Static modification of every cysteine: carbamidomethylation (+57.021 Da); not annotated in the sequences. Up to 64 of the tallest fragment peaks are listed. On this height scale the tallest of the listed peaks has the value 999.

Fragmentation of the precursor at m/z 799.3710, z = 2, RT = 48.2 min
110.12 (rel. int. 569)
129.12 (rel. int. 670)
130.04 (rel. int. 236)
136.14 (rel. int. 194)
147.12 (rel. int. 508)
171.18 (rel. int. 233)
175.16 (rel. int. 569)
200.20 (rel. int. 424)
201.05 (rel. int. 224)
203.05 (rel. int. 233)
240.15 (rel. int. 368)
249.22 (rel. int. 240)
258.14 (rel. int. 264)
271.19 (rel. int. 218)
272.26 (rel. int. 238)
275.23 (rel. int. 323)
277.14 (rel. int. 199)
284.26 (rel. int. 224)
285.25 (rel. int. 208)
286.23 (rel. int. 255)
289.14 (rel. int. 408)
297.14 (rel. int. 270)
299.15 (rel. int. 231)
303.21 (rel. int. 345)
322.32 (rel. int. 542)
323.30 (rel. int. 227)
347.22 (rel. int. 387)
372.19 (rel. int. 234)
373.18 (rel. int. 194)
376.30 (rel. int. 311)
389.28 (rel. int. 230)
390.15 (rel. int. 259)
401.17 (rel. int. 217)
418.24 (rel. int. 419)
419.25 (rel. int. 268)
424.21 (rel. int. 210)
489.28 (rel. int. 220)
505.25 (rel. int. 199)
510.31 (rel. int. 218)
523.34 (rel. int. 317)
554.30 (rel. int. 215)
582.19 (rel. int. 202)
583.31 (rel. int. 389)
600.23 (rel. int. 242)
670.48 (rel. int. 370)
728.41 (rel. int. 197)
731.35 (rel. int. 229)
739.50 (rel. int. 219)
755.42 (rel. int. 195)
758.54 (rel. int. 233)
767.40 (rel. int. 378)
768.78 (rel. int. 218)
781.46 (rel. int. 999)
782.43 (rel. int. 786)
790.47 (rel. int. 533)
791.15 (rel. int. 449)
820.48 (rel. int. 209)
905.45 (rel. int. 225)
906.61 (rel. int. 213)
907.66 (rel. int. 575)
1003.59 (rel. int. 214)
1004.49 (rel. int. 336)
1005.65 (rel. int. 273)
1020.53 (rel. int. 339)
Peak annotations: 147.12 = y1 +K, 347.22 = y3 +TV, 820.48 = y8, 907.66 = y9 +S, 1020.53 = y10 +L, 203.05 = b2 +SD, 418.24 = b4 +NT, 129.12 = y1-18, 1003.59 = y10-17, 299.15 = b3-18, 401.17 = b4-17, 175.16 = a2, 289.14 = a3, 390.15 = a4, 790.47 = precursor-18^2
Peptide candidates:
1) SDNTCLSDSTGITVK - 0.99
Precursor error: -1.7 ppm | Matched intensity: 28% | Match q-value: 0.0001 | Order not fixed by the main ion series: S1-D2, N3-T4, D8-I12, T13-V14

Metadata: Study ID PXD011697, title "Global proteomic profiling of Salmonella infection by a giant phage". Origin (species): Salmonella phage SPN3US. Recorded for this sample: material: cells; medium: M9CA medium with glucose. The proteins underwent trypsin digestion. For these measurements the instrument was Orbitrap Fusion Lumos. MS2 resolution: low (0.5 m/z tolerance).